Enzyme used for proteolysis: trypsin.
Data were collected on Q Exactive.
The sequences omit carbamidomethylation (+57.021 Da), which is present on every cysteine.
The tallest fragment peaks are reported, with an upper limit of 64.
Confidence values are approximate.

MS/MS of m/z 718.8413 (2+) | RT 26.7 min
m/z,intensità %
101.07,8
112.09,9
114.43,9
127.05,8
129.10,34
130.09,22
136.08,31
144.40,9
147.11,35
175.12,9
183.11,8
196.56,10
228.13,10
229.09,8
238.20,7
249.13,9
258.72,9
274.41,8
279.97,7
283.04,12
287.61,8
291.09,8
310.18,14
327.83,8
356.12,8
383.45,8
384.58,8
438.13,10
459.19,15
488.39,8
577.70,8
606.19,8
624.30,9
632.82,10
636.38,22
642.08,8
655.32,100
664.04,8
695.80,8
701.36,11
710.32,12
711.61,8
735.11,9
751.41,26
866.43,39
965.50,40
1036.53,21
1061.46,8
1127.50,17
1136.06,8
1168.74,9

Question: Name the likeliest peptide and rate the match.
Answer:
1. GDNNAVDDRGLYK: 99%

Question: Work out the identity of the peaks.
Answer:
- 112.09: Imm-R-NH3
- 129.10: y1-H2O
- 130.09: y1-NH3
- 136.08: Imm-Y
- 147.11: y1
- 310.18: y2
- 624.30: y11-NH3²⁺
- 632.82: y11²⁺
- 636.38: y5
- 710.32: precursor-NH3²⁺
- 751.41: y6
- 866.43: y7
- 965.50: y8
- 1036.53: y9
- 1127.50: b11

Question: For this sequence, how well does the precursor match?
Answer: -0.8 ppm, based on a calculated m/z of 718.8419.

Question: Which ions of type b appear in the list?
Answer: b11.

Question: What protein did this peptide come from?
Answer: Signal peptidase complex catalytic subunit SEC11 (SEC11A, A0A671WL33), residues 115 to 127.

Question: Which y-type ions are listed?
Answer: y1, y2, y5, y6, y7, y8, y9 and y11.